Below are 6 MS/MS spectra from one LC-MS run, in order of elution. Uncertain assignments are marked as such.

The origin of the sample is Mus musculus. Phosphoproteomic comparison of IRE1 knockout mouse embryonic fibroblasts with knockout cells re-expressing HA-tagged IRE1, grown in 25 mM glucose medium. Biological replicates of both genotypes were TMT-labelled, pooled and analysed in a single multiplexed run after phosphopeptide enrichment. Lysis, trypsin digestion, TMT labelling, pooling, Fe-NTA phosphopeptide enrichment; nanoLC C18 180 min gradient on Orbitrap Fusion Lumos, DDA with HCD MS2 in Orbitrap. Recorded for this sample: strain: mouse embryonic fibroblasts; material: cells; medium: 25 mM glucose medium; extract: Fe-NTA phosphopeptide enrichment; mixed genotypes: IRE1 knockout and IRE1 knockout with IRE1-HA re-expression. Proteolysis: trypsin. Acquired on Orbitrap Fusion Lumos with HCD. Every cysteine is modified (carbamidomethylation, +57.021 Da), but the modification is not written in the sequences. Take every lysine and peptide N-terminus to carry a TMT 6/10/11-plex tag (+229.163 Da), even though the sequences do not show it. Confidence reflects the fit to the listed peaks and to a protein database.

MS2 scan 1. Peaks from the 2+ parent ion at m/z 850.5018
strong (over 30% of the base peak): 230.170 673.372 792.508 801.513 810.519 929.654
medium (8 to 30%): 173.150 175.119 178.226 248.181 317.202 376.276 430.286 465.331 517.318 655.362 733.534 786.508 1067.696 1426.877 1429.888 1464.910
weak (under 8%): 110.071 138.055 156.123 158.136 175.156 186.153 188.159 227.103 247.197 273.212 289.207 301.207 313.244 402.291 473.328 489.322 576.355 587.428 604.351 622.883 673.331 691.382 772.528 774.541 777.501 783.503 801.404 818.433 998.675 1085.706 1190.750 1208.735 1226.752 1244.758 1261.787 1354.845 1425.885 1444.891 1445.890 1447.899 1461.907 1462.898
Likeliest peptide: SLSSS[+79.9663]PVKK
Est. probability: 0.99
PTMs: phosphorylation on S5
Error: +0.0 ppm
Explained intensity: 47%
Neutral mass: 1698.989 Da
Order taken from the database: P6-V7
Peak identities:
* 230.170 = cleaved tag
* 801.513 = precursor-H3PO4++
* 929.654 = y_4
* 673.372 = b_5-H3PO4
* 376.276 = y_1
* 317.202 = b_1
* 517.318 = b_3
* 733.534 = y_2
* 430.286 = b_2
* 465.331 = y_4++
* 998.675 = y_5-H3PO4
* 289.207 = a_1
* 1085.706 = y_6-H3PO4
* 402.291 = a_2
* 604.351 = b_4
* 1226.752 = b_8-H3PO4
* 489.322 = a_3
* 576.355 = a_4

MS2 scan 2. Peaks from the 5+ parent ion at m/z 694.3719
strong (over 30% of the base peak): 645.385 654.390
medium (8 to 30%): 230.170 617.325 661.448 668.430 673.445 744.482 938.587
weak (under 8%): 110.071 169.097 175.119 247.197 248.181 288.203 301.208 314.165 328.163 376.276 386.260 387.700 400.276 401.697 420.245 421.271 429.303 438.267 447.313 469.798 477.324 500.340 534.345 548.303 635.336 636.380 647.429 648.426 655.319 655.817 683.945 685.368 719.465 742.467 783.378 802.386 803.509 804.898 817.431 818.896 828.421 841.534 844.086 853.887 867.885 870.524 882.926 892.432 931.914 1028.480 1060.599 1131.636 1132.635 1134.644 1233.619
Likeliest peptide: AHGCFPEGRS[+79.9663]PTGAQPAAAKPPPLSAK
Est. probability: 0.98
PTMs: phosphorylation on S10
Error: +2.2 ppm
Explained intensity: 33%
Neutral mass: 3466.823 Da
Order taken from the database: G3-C4, P6-E7, G8-A14, P16-A17
Peak identities:
* 230.170 = cleaved tag
* 938.587 = y_7
* 668.430 = internal PAAAK
* 744.482 = y_5
* 376.276 = y_1
* 841.534 = y_6
* 803.509 = y_12++
* 534.345 = y_3
* 328.163 = b_4++
* 655.817 = b_10-H3PO4++
* 931.914 = b_15++
* 882.926 = b_15-H3PO4++
* 421.271 = y_6++
* 469.798 = y_7++
* 719.465 = y_10++
* 110.071 = immonium H
* 818.896 = b_14-H3PO4++
* 802.386 = b_5
* 500.340 = internal AAK
* 438.267 = b_2
* 867.885 = b_14++
* 648.426 = y_8++
* 647.429 = y_4
* 783.378 = b_13-H3PO4++
* 447.313 = y_2
* 655.319 = b_4
* 429.303 = y_2-H2O
* 301.208 = b_1
* 1028.480 = b_7
* 683.945 = y_9++
* 401.697 = b_5++
* 844.086 = b_20+++

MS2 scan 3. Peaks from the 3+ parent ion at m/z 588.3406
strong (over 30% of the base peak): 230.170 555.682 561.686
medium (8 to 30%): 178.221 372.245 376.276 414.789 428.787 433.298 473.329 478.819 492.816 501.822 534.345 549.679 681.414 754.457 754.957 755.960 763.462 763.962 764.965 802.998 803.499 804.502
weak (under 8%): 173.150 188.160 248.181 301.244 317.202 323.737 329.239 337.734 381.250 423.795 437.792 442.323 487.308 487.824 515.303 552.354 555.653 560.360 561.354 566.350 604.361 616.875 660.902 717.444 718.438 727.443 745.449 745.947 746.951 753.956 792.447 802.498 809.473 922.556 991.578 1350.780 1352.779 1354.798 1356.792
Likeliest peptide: SKS[+79.9663]LQFTGK
Est. probability: 0.99
PTMs: phosphorylation on S3
Error: +0.1 ppm
Explained intensity: 42%
Neutral mass: 1762.000 Da
Order taken from the database: none
Peak identities:
* 555.682 = precursor-H3PO4+++
* 230.170 = cleaved tag
* 681.414 = y_4
* 372.245 = b_3-H3PO4++
* 534.345 = y_3
* 492.816 = b_5-H3PO4++
* 433.298 = y_2
* 376.276 = y_1
* 428.787 = b_4-H3PO4++
* 809.473 = y_5
* 991.578 = y_7-H3PO4
* 922.556 = y_6
* 337.734 = b_2++
* 792.447 = y_5-NH3
* 317.202 = b_1
* 566.350 = b_6-H3PO4++
* 616.875 = b_7-H3PO4++

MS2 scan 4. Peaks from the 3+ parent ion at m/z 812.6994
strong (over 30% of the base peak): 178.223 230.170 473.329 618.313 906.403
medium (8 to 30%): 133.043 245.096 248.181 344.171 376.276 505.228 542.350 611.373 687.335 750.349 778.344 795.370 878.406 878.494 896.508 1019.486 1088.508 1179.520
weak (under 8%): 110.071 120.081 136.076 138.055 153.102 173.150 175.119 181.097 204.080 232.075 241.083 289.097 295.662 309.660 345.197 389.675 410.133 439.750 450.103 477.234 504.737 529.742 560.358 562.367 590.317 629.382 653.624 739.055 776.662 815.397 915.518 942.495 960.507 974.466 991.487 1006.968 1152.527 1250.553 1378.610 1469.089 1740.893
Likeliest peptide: DCLCQLCAQPM[+15.9949]SS[+79.9663]SPK
Est. probability: 0.45
Lower-ranked matches: DCLCQLCAQPM[+15.9949]SSS[+79.9663]PK (0.45); DCLCQLCAQPM[+15.9949]S[+79.9663]SSPK (0.10)
Neutral mass: 2435.076 Da
Peak identities for the first candidate:
* 473.329 = y_2
* 906.403 = b_5
* 230.170 = cleaved tag
* 618.313 = b_3
* 505.228 = b_2
* 778.344 = b_4
* 1019.486 = b_6
* 376.276 = y_1
* 245.096 = internal PM[+15.9949]
* 1179.520 = b_7
* 133.043 = immonium C(cam)
* 542.350 = y_3-H2O
* 750.349 = a_4
* 878.406 = a_5
* 345.197 = b_1
* 1250.553 = b_8
* 477.234 = a_2
* 590.317 = a_3
* 991.487 = a_6
* 629.382 = y_4-H3PO4
* 289.097 = internal CQ
* 560.358 = y_3
* 232.075 = internal CA
* 960.507 = y_7-H3PO4
* 1378.610 = b_9
* 204.080 = internal CA-CO
* 529.742 = y_7++

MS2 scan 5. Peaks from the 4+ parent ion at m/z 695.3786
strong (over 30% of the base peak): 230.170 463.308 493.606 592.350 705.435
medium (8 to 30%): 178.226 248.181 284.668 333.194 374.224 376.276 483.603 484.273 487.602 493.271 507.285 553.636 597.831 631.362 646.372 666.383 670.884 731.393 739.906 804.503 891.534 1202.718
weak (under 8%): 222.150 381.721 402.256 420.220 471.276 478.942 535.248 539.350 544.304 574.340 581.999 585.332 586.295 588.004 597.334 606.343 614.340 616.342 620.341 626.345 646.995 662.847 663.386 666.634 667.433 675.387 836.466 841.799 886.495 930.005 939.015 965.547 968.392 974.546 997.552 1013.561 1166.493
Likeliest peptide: GRLPNNSSRPST[+79.9663]PTISVLESK
Est. probability: 0.50
Lower-ranked matches: GRLPNNSSRPS[+79.9663]TPTISVLESK (0.20); GRLPNNS[+79.9663]SRPSTPTISVLESK (0.10); GRLPNNSS[+79.9663]RPSTPTISVLESK (0.05)
Neutral mass: 2777.485 Da
Peak identities for the first candidate:
* 463.308 = y_2
* 592.350 = y_3
* 705.435 = y_4
* 230.170 = cleaved tag
* 739.906 = b_12-H3PO4++
* 1202.718 = y_9
* 891.534 = y_6
* 376.276 = y_1
* 597.831 = b_9-NH3++
* 804.503 = y_5
* 670.884 = precursor-H3PO4++++
* 606.343 = b_9++
* 574.340 = y_3-H2O
* 539.350 = b_3-NH3
* 222.150 = b_2++
* 597.334 = b_9-H2O++
* 939.015 = b_16-H3PO4++

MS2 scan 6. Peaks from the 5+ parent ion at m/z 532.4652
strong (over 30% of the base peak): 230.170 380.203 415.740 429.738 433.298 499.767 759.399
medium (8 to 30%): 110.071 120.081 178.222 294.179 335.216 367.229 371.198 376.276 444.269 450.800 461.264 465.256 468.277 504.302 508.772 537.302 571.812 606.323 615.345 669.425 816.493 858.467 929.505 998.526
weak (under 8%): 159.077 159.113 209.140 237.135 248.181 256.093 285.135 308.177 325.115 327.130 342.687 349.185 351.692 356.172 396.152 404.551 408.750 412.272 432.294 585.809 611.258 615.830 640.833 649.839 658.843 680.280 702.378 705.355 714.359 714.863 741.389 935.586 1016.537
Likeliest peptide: HTFSGVASVESSS[+79.9663]GEAFHVGK
Est. probability: 0.70
Lower-ranked matches: HTFSGVASVES[+79.9663]SSGEAFHVGK (0.15); HTFSGVASVESS[+79.9663]SGEAFHVGK (0.15)
Neutral mass: 2657.290 Da
Peak identities for the first candidate:
* 433.298 = y_2
* 380.203 = b_5++
* 759.399 = b_5
* 429.738 = b_6++
* 499.767 = b_8-H2O++
* 230.170 = cleaved tag
* 669.425 = y_4
* 376.276 = y_1
* 465.256 = b_7++
* 371.198 = b_5-H2O++
* 335.216 = y_4++
* 110.071 = immonium H
* 998.526 = b_8-H2O
* 858.467 = b_6
* 571.812 = y_9-H3PO4++
* 367.229 = b_1
* 444.269 = y_6++
* 537.302 = y_8++
* 468.277 = b_2
* 120.081 = immonium F
* 508.772 = b_8++
* 816.493 = y_5
* 929.505 = b_7
* 615.345 = b_3
* 408.750 = y_5++
* 702.378 = b_4
* 285.135 = internal FH
* 356.172 = internal AFH
* 351.692 = b_4++
* 1016.537 = b_8
* 209.140 = internal HV-CO
* 237.135 = internal HV
* 741.389 = b_5-H2O
* 308.177 = b_3++
* 159.077 = internal AS
* 342.687 = b_4-H2O++
* 658.843 = y_11-H3PO4++